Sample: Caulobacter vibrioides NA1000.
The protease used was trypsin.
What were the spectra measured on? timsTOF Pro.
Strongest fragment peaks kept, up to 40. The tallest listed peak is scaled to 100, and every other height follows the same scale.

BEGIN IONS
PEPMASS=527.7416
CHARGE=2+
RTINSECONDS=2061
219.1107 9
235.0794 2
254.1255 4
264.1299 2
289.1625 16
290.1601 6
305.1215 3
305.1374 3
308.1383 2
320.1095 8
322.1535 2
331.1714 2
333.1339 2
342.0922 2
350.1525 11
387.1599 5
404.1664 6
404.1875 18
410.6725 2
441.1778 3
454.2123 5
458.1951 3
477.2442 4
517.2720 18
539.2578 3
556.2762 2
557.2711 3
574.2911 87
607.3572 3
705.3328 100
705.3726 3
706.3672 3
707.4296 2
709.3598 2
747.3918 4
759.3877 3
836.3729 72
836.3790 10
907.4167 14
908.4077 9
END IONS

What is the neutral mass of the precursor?
In daltons, 1053.469, from (m/z − 1.00728) × 2.

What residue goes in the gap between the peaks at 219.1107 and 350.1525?
That is a gap of 131.0418, so it matches methionine (M) (residue mass 131.0405).

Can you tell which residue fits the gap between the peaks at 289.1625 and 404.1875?
Taking the difference yields 115.0250, in agreement with aspartate (D), residue mass 115.0269.

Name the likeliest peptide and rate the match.
1. FAMMGLDGGR [99%]

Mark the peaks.
289.1625 y3, 404.1875 y4, 517.2720 y5, 574.2911 y6, 705.3328 y7, 836.3729 y8, 907.4167 y9, 454.2123 y9++, 219.1107 b2, 350.1525 b3, 387.1599 y4-NH3, 556.2762 y6-H2O, 557.2711 y6-NH3, 322.1535 a3, 320.1095 int MMG

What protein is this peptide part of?
Acyl-CoA dehydrogenase, short-chain specific (CCNA_01412, A0A0H3C6G8), residues 234 to 243.

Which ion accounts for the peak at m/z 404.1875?
The peak at m/z 404.1875 belongs to y4, i.e. the last 4 residues (DGGR), charge 1+.

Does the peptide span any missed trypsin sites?
Zero missed sites.